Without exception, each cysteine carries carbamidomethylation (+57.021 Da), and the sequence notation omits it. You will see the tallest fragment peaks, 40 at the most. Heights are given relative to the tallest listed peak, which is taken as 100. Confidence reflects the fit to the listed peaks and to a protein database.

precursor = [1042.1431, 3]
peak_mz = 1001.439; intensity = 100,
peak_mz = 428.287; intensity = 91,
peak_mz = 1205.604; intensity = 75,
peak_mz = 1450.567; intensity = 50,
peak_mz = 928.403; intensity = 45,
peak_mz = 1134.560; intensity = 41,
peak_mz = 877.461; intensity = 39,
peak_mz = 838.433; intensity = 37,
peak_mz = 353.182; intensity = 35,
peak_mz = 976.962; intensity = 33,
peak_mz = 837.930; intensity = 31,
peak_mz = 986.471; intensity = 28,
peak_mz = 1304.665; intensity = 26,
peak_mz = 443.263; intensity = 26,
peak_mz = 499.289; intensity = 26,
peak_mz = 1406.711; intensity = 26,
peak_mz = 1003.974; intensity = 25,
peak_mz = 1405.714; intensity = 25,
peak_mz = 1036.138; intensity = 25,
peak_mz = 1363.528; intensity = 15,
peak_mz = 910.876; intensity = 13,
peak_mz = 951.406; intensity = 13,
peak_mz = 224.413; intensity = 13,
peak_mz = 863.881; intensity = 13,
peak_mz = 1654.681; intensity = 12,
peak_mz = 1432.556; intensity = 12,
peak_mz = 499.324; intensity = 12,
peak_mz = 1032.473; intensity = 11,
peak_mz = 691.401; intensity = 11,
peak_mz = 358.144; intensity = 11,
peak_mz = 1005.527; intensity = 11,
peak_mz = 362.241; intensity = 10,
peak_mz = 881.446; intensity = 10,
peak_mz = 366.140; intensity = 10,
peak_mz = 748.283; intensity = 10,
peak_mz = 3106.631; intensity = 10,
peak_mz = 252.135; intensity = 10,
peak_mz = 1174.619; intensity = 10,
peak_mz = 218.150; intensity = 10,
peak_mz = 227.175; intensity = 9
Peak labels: 362.24 is y3, 691.40 is y6, 877.46 is y8, 1005.53 is y9, 1134.56 is y10, 1205.60 is y11, 1304.67 is y12, 1405.71 is y13, 837.93 is y16++, 881.45 is y17++, 1363.53 is b12, 1450.57 is b13, 910.88 is b17++, 1432.56 is b13-H2O, 951.41 is b18-H2O++, 1036.14 is precursor-H2O+++, 838.43 is y16++ isotope, 1406.71 is y13 isotope
Possible sequences: {"(carb)-MTTDEGAKNNEESPTATVAEQGEDITSKK": 0.90}
Calculated mass: 3123.4150 Da | Precursor mass error: -2.4 ppm | Matched intensity: 46% | From protein: Peptidyl-prolyl cis-trans isomerase FKBP5 (FKBP5, Q13451) | Protein positions: 1-29 | Species: Homo sapiens | Residues the ladder does not order: M1-E12, P14-A16, G22-E23, D24-T26, S27-K29

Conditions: Species of origin: Homo sapiens. Conditions of this sample: material: cells; strain: 143B.TK- and its rho0 derivative (mixed); method: SILAC labelling, Q Exactive; silac mix: rho0 cells versus parental 143B.TK- cells. Enzymatic digestion was performed using trypsin. Fragmentation by HCD.